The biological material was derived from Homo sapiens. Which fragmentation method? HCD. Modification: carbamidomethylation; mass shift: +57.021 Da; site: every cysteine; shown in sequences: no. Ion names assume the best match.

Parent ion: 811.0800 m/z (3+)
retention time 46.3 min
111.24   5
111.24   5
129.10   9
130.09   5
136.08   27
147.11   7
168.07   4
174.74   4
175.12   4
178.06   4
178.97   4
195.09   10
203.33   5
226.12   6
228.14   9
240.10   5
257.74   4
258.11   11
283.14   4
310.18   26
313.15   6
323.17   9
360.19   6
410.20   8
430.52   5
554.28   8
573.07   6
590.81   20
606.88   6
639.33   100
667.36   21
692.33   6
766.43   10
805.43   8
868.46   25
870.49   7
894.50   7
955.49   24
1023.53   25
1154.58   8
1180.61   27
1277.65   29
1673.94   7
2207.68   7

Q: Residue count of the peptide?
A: 21 residues.

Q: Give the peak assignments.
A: y1-H2O at 129.10, y1-NH3 at 130.09, Y immonium at 136.08, y1 at 147.11, b2 at 195.09, internal PQ at 226.12, internal VQ at 228.14, internal QE-H2O at 240.10, internal QE at 258.11, internal PAN at 283.14, y2 at 310.18, internal PQS at 313.15, internal PPQ at 323.17, internal PVY at 360.19, internal PPQS at 410.20, b5 at 554.28, y10++ at 590.81, y11++ at 639.33, b6 at 667.36, b7 at 766.43, y7 at 868.46, b8 at 894.50, y8 at 955.49, b9 at 1023.53, b10 at 1154.58, y10 at 1180.61, y11 at 1277.65

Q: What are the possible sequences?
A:
1. GHPVYIVQEMPPQSPANIYYK, probability 0.99